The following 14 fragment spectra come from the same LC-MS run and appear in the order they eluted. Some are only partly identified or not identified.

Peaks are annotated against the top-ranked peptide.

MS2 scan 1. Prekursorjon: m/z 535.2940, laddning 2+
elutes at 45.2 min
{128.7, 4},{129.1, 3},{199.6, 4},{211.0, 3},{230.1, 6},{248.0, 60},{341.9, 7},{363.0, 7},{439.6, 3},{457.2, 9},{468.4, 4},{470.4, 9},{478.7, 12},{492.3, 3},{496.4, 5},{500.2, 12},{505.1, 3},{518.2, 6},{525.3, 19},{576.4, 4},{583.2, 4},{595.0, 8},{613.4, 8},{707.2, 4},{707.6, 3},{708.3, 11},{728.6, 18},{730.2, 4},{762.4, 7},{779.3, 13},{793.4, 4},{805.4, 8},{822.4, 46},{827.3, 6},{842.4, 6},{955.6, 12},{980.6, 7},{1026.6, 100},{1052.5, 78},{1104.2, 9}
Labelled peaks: no ion series assigned
Match: no peptide assigned

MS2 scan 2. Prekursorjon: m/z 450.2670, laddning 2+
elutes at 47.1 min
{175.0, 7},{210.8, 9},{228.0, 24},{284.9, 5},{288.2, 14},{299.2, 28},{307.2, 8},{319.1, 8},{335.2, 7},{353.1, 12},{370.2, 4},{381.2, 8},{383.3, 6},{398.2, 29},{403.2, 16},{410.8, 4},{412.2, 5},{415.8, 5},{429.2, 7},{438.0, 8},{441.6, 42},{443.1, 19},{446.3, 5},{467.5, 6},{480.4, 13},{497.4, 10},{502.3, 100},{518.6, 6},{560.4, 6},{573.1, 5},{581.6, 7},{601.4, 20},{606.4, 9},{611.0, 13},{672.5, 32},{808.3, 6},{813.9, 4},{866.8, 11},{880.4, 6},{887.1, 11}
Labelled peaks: y1 175.0, b3 299.2, a4 370.2, b4-NH3 381.2, b4 398.2, y3 403.2, precursor-H2O++ 441.6, b5-NH3 480.4, b5 497.4, y4 502.3, y5 601.4, y6 672.5
Match: INAVVVER (prob. 90%)

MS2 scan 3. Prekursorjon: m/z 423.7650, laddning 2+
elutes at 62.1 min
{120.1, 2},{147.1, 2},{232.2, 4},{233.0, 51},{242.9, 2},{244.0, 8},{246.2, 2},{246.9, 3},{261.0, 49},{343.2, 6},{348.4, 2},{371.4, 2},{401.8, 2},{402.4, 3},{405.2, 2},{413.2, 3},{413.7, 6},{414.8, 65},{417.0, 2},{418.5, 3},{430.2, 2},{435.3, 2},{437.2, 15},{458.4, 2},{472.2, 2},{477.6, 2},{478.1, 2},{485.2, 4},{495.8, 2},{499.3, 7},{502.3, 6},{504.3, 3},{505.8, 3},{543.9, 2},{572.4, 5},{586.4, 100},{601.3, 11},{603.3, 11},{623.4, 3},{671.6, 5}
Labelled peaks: a2 233.0, y2 244.0, b2 261.0, y3 343.2, b4 405.2, precursor-H2O++ 414.8, y5 499.3, b5 504.3, y6 586.4, b6 603.3
Match: FISGVVPK (prob. 85%); alternatively other (prob. 15%)

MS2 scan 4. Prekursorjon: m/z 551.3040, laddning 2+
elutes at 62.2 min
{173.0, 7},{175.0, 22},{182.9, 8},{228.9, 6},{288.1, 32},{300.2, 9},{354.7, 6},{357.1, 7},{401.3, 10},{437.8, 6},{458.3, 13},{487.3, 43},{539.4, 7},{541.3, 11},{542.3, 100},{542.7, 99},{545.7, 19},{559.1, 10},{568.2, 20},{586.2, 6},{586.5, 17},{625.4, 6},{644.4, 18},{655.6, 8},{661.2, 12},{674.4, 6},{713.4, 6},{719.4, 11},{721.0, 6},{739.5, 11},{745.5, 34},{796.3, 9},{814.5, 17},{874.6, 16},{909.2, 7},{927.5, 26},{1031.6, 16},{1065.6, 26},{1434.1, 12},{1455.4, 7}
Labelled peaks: y1 175.0, y2 288.1, y3 401.3, y7++ 437.8, b5 458.3, y8++ 487.3, precursor-H2O++ 542.3, b6-H2O 568.2, b6 586.5, y5 644.4, y6 745.5, b8-H2O 796.3, b8 814.5, y7 874.6, b9 927.5
Match: GAVETQDLIR (prob. 99%)

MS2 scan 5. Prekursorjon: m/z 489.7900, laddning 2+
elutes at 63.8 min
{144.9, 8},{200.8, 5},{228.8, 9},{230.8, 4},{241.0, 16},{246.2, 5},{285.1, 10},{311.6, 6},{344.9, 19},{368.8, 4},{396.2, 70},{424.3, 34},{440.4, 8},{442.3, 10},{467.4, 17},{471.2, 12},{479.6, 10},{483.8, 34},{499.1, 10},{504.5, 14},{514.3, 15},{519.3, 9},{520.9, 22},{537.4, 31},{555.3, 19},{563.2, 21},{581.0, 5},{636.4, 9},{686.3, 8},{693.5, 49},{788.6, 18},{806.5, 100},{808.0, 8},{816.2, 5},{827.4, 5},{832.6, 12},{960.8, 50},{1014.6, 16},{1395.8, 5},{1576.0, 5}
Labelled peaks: y3 424.3, b5 442.3, y4-H2O 519.3, y4 537.4, b6 555.3, y5 636.4, y6 693.5, y7 806.5, b8 832.6
Match: TAIGVLYNK (prob. 98%)

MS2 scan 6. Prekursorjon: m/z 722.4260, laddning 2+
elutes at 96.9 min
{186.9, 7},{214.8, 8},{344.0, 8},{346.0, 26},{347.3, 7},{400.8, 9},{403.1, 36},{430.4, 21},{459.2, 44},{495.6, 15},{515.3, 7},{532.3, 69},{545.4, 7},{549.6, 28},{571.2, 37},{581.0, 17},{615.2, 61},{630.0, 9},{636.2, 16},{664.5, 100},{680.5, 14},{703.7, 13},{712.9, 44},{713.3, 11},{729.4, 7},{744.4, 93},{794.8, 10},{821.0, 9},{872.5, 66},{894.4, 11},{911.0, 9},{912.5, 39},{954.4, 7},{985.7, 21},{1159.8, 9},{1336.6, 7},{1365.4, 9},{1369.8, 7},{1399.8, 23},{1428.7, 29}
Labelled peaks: no ion series assigned
Match: unassigned

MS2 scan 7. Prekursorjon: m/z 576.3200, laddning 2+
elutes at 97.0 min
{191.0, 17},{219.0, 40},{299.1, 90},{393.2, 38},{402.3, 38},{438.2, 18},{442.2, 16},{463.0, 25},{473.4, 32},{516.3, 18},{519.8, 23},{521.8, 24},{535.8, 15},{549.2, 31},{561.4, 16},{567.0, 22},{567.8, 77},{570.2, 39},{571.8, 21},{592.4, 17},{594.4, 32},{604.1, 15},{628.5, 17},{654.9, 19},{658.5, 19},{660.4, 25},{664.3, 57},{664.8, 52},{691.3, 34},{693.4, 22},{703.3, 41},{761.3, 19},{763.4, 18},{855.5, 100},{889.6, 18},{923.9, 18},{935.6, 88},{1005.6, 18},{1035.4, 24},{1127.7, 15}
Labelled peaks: a2 191.0, b2 219.0, b6 691.3, y7 703.3, b10 1005.6
Match: AFMVLESAGVK (prob. 45%); alternatively other (prob. 55%)

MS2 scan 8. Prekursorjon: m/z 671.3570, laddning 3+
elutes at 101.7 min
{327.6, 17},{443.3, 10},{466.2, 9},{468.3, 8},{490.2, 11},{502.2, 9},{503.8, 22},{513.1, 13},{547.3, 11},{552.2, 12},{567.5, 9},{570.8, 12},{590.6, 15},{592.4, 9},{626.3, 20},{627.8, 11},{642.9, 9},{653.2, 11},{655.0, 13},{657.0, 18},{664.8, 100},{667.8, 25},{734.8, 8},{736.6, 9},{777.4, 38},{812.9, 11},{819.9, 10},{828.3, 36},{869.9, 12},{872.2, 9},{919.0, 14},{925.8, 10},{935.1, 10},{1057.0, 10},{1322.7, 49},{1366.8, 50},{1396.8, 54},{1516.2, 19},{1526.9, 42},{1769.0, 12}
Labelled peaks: no ion series assigned
Match: no peptide assigned

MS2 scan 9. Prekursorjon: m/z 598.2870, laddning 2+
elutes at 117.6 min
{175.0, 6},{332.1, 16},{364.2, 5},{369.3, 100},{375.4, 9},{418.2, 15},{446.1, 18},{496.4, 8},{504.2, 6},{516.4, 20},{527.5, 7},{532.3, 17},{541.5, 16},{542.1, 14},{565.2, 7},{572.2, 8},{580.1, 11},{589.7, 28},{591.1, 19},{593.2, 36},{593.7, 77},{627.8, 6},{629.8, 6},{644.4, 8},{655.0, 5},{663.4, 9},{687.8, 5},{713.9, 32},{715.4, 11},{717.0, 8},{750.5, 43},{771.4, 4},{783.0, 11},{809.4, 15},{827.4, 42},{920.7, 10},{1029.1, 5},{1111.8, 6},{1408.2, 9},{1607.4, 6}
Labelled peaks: y5++ 332.1, y3 369.3, a4 418.2, b4 446.1, y4 516.4, y5 663.4, y6 750.5, b7-H2O 809.4, b7 827.4, y8 920.7
Match: DC[Carbamidomethyl]GLSFFPPR (prob. 95%)

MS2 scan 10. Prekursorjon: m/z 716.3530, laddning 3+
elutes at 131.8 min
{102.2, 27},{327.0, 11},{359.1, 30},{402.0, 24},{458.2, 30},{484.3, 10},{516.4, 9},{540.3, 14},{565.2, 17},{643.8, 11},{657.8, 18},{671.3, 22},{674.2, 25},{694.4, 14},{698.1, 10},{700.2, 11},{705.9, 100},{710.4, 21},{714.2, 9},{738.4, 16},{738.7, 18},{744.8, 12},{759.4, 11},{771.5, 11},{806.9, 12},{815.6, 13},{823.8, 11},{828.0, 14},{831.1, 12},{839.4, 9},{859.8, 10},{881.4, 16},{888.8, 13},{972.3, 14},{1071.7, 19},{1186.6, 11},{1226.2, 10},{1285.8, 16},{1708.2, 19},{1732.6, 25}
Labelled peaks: no ion series assigned
Match: no reliable match

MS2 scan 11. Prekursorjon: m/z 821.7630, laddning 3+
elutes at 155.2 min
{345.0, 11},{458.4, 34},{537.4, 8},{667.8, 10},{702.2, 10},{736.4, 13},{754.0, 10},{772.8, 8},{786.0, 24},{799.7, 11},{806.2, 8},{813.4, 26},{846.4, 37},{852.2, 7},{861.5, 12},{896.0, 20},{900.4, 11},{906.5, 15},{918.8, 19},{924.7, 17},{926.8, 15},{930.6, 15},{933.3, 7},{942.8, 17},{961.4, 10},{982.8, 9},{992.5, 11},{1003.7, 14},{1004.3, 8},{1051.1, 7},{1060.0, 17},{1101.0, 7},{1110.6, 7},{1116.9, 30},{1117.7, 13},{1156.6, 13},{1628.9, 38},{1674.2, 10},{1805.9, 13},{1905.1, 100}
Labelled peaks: y3 345.0, y4 458.4, y21-H2O+++ 702.2, b17++ 846.4, b8 861.5, y9 992.5, b20++ 1003.7, b21-H2O++ 1051.1, b21++ 1060.0, b22++ 1116.9, b18 1805.9, b19 1905.1
Match: DPEIGLVHNIGGVGLYGNVTILGR (prob. 90%)

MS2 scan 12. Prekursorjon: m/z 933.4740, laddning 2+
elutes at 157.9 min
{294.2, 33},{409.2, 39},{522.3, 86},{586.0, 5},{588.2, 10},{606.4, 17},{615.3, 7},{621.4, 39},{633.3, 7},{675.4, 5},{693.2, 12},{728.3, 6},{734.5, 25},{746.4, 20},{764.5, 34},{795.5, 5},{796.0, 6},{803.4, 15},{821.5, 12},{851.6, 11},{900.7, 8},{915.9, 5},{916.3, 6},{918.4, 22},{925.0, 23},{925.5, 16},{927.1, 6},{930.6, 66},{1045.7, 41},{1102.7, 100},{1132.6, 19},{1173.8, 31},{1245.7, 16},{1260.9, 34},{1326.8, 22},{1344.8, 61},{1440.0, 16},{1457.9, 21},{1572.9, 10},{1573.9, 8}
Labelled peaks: no ion series assigned
Match: no confident match

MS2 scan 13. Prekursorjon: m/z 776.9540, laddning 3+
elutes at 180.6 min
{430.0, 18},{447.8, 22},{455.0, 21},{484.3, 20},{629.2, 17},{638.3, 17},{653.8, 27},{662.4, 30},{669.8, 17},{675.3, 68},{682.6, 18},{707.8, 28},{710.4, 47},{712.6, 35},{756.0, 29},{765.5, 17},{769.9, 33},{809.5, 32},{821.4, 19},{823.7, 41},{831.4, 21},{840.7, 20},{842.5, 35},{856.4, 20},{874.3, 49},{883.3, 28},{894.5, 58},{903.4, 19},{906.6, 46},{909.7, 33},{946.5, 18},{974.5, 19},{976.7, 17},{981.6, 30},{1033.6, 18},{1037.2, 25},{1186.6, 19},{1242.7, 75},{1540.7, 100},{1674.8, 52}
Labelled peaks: no ion series assigned
Match: none found

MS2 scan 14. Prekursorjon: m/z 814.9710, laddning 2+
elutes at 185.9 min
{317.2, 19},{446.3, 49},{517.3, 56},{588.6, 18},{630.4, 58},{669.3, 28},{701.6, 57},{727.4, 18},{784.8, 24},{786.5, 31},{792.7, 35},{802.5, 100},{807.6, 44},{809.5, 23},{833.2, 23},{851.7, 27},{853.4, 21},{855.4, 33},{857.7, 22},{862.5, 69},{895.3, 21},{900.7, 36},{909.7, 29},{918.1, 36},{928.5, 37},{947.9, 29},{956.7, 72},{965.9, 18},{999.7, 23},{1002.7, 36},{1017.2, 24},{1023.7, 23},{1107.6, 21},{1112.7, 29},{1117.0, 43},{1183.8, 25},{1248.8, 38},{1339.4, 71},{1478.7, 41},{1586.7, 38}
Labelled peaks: y3 317.2, y4 446.3, y5 517.3, y6 630.4, y13++ 701.6, b8 or y15++ 786.5, b10 999.7, b11 1112.7, b12 1183.8
Match: GGIKMALDNVIAEGIK (prob. 85%); alternatively other (prob. 15%)

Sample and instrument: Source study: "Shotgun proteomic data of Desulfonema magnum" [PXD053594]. The sample derives from Desulfonema magnum str. Montpellier. Cell pellets lysed in urea/thiourea buffer, reduced, alkylated, in-solution trypsin digest (1 µg); nanoLC trap-column with 25 cm C18 column, 240 min gradient; captive spray ESI, amaZon speed ETD ion trap, positive mode, top-20 MS/MS. Sample details: material: cells; medium: 4-hydroxybenzoate; extract: whole-cell lysate, in-solution tryptic digest (shotgun). The protease used was trypsin. The mass spectrometer was Bruker Daltonics amaZon series. Fragments were measured at unit resolution, so match them within 0.5 m/z.